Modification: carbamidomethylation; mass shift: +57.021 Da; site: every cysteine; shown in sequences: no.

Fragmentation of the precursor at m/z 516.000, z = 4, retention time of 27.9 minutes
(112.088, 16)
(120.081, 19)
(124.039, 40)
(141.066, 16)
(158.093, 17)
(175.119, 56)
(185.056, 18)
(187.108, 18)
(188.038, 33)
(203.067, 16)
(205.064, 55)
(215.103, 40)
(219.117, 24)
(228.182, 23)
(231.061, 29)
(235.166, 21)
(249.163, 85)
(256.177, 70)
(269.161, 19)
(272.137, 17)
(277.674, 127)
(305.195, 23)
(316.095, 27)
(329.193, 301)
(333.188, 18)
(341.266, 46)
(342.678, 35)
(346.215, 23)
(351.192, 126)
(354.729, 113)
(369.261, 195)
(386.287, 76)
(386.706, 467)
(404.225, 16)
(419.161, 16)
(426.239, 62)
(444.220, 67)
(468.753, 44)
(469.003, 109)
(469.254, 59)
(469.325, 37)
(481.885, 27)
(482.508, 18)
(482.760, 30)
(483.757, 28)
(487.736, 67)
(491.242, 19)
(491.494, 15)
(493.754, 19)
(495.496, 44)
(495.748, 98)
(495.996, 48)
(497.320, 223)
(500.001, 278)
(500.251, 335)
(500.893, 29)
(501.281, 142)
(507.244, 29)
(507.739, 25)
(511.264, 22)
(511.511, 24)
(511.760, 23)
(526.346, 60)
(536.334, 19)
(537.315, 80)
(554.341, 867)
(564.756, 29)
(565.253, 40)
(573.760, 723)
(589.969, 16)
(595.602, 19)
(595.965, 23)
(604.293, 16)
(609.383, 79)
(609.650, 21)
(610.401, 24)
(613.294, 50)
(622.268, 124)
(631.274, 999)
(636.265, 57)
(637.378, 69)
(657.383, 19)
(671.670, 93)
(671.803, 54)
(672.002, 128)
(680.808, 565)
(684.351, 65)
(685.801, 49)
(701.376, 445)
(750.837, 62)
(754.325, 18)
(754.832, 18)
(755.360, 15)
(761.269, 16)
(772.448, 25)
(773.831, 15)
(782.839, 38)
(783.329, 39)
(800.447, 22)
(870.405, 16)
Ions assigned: 175.119 y1 +R, 333.188 y3 +GT, 404.225 y4 +A, 501.281 y5 +P, 657.383 y6 +R, 329.193 y6^2+, 386.706 y7^2+ +D, 444.220 y8^2+ +D, 487.736 y9^2+ +S, 573.760 y11^2+ +DG, 631.274 y12^2+ +D, 680.808 y13^2+ +V, 754.325 y14^2+ +M(+15.99), 782.839 y15^2+ +G, 256.177 b2 +RV, 369.261 b3 +L, 497.320 b4 +Q, 249.163 b4^2+, 554.341 b5 +G, 277.674 b5^2+, 701.376 b6 +M(+15.99), 351.192 b6^2+, 800.447 b7 +V, 158.093 y1-NH3, 870.405 y8-NH3, 507.739 y10-NH3^2+, 564.756 y11-H2O^2+, 565.253 y11-NH3^2+, 622.268 y12-H2O^2+, 671.803 y13-H2O^2+, 750.837 y15-CH4SO^2+, 773.831 y15-H2O^2+, 120.081 b2-NH3^2+, 536.334 b5-H2O, 537.315 b5-NH3, 269.161 b5-NH3^2+, 637.378 b6-CH4SO, 684.351 b6-NH3, 342.678 b6-NH3^2+, 507.244 b9-NH3^2+, 228.182 a2, 341.266 a3, 469.325 a4, 526.346 a5, 772.448 a7, 500.001 precursor-CH4SO^4+, 185.056 SD-H2O internal, 187.108 VD-CO internal, 203.067 SD internal, 205.064 GM(+15.99) internal, 215.103 VD internal, 231.061 DD internal, 272.137 DR internal, 419.161 GM(+15.99)VD internal, 112.088 immonium R-NH3, 500.251 precursor-CH4SO^4+ iso1, 754.832 y14^2+ iso1
Candidate peptides:
1. RVLQGM(+15.99)VDDGSDDRPAGTR (99%)
Modified residues: oxidation on M6; Elemental formula: C81H137N29O32S; Calculated mass: 2059.9705 Da; Intensity explained: 81%; Backbone bonds with an ion: 15 of 18; Organism: Homo sapiens; Residues whose order the peaks leave open: R1-V2, D9-G10, G17-T18

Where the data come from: Sampled organism(s): Homo sapiens. Precursor fragmentation: HCD.